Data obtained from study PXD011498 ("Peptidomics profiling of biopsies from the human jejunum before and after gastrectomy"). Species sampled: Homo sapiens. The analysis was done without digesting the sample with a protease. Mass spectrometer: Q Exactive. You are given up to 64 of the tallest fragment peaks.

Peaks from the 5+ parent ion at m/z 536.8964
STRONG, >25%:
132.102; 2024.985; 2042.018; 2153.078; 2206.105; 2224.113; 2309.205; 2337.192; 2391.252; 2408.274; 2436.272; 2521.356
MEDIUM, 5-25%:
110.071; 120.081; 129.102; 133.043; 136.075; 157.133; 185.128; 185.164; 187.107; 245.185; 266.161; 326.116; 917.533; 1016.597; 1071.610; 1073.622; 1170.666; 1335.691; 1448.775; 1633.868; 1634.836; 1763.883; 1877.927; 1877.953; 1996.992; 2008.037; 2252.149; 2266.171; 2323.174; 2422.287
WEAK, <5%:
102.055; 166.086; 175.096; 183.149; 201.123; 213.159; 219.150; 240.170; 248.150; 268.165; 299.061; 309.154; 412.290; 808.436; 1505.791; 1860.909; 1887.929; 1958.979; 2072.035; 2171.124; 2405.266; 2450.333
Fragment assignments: 132.10 y1, 245.19 y2, 266.16 b2, 1335.69 b11, 1448.78 b12, 1505.79 b13, 1634.84 b14, 1763.88 b15, 1877.93 b16, 2024.99 b17, 2153.08 b18, 2224.11 b19, 2337.19 b20, 2436.27 b21, 248.15 b2-18, 1860.91 b16-17, 2206.11 b19-18, 1996.99 a17, 2309.21 a20, 2408.27 a21, 157.13 int(AL-28), 185.13 int(AL), 185.16 int(LV-28), 213.16 int(LV), 412.29 int(KALV), 102.06 imm(E), 110.07 imm(H), 120.08 imm(F)
Peptide: HKSEVAHRFKDLGEENFKALVLI (very strong, 98%)
Mods: none; Calculated monoisotopic mass: 2679.4497 Da; Precursor error: -1.5 ppm; Explained intensity: 65%; Backbone bonds with an ion: 13 of 22; Protein match: Albumin (ALB, P02768); Species: Homo sapiens; Order taken from the database: H1-K2, S3-D11